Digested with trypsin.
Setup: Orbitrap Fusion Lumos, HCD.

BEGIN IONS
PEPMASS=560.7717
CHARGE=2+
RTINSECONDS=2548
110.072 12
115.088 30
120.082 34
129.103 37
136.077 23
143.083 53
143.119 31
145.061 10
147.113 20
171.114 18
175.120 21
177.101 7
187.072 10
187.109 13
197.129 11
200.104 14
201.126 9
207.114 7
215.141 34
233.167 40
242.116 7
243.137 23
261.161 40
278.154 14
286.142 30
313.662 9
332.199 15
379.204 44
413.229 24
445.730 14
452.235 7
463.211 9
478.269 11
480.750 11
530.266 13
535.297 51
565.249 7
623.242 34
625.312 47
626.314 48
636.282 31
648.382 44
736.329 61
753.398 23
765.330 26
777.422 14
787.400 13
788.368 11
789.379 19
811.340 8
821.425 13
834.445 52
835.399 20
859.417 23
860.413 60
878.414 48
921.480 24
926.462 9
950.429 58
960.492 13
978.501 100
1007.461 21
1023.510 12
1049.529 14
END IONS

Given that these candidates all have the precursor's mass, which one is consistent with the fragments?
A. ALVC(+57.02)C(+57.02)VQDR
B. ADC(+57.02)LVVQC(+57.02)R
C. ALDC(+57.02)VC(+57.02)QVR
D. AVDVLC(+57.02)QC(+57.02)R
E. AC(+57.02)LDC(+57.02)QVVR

D. Number of matched b and y ions: 1 for A, 3 for B, 1 for C, 8 for D and 1 for E.

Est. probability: 0.99
Ion assignments: 175.120 -> y(1), 463.211 -> y(3), 623.242 -> y(4), 736.329 -> y(5), 835.399 -> y(6), 950.429 -> y(7), 171.114 -> b(2), 286.142 -> b(3), 143.119 -> a(2)
Likely co-fragmented peptide: AAGSGELGVTMK, 2+, precursor 560.79. Ions: 143.083 -> b(2), 147.113 -> y(1), 200.104 -> b(3), 278.154 -> y(2), 379.204 -> y(3), 478.269 -> y(4), 535.297 -> y(5), 648.382 -> y(6), 777.422 -> y(7), 834.445 -> y(8), 921.480 -> y(9), 978.501 -> y(10)